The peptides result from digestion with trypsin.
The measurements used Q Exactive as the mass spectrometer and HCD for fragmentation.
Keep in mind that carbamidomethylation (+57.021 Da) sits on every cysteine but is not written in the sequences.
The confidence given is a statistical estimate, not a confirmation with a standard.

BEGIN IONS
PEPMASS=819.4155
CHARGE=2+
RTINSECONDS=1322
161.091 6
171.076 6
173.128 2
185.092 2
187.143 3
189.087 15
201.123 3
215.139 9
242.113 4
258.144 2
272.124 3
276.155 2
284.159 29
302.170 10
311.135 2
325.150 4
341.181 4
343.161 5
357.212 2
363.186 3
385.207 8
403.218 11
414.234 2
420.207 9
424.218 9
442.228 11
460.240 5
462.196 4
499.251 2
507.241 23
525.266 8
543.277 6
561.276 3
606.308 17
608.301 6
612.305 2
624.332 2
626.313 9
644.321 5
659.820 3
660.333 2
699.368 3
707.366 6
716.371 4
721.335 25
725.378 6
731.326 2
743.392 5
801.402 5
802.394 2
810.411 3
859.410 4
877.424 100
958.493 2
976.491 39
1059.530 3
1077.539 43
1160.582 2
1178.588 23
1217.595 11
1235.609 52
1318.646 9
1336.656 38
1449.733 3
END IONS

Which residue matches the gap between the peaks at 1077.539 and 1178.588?
Between the peaks lies a gap of 101.049, matching threonine (T), for which the residue mass is 101.048.

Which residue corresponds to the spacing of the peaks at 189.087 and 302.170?
Gap of 113.083 observed, consistent with residue mass 113.084 for leucine or isoleucine (L/I).

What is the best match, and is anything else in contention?
TSLTGTTVGVDVSGSEK (0.99)

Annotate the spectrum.
276.16: y2
363.19: y3
420.21: y4
507.24: y5
606.31: y6
721.34: y7
877.42: y9
976.49: y10
1077.54: y11
1178.59: y12
1235.61: y13
1336.66: y14
1449.73: y15
725.38: y15++
189.09: b2
302.17: b3
403.22: b4
460.24: b5
258.14: y2-H2O
802.39: y8-H2O
859.41: y9-H2O
1059.53: y11-H2O
1160.58: y12-H2O
1217.60: y13-H2O
1318.65: y14-H2O
659.82: y14-H2O++
716.37: y15-H2O++
171.08: b2-H2O
284.16: b3-H2O
385.21: b4-H2O
442.23: b5-H2O
543.28: b6-H2O
644.32: b7-H2O
743.39: b8-H2O
161.09: a2
810.41: parent-H2O++
173.13: int SL-CO
187.14: int LT-CO
201.12: int SL
215.14: int LT
272.12: int GVD
357.21: int TVGV

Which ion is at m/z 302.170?
The ion b3 accounts for m/z 302.170: the first 3 residues (TSL), charge 1+.

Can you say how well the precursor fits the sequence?
Theoretical m/z 819.4151; mass error +0.5 ppm.

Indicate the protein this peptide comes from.
Amino acid permease 6-like (LOC104240438, A0A1U7Y2W1, Nicotiana sylvestris), residues 223 to 239; it is shared, with other genes numbering 1.